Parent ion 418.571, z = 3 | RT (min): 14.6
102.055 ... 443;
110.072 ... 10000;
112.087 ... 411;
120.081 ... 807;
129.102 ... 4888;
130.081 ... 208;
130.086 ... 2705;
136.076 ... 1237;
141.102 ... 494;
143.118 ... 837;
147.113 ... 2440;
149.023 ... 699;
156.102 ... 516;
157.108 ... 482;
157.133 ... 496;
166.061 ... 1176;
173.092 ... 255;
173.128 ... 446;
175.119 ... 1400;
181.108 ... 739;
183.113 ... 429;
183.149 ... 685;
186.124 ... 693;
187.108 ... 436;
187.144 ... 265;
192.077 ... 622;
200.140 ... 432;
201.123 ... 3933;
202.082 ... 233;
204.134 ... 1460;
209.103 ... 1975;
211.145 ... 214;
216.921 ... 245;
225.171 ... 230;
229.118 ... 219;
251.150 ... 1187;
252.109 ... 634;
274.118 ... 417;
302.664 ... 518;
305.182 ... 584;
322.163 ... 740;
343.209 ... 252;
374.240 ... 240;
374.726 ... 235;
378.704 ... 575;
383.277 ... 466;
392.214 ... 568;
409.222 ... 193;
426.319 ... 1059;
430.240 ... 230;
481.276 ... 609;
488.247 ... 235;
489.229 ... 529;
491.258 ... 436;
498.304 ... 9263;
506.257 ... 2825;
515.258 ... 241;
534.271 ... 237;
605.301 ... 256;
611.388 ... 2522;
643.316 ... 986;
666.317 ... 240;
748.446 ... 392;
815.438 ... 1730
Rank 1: RLIDIHNSTGK - confident, 99%
Modifications: none
Elemental formula: C53H92N18O17
Explained intensity: 70%
Backbone bonds with an ion: 8 of 10
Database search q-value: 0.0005
Order not shown by the fragments: R1-I3
Explained peaks:
H immonium: 110.072
R-NH3 immonium: 112.087
y1-H2O: 129.102
y1-NH3: 130.086
y1: 147.113
y2-H2O: 186.124
y2-NH3: 187.108
ID-CO internal: 201.123
NS internal: 202.082
y2: 204.134
ID internal: 229.118
IH internal: 251.150
HN internal: 252.109
y3: 305.182
y6(2+): 322.163
b6(2+): 374.726
y7(2+): 378.704
b3: 383.277
y4: 392.214
b4-NH3: 481.276
y5-H2O: 488.247
y5-NH3: 489.229
b4: 498.304
y5: 506.257
b5: 611.388
y6: 643.316
b6: 748.446

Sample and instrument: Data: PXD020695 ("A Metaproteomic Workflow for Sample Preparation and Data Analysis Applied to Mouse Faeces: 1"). The sample: organism: mouse gut metagenome; material: faeces. Protease: trypsin. Run on Q Exactive HF, fragmented with HCD.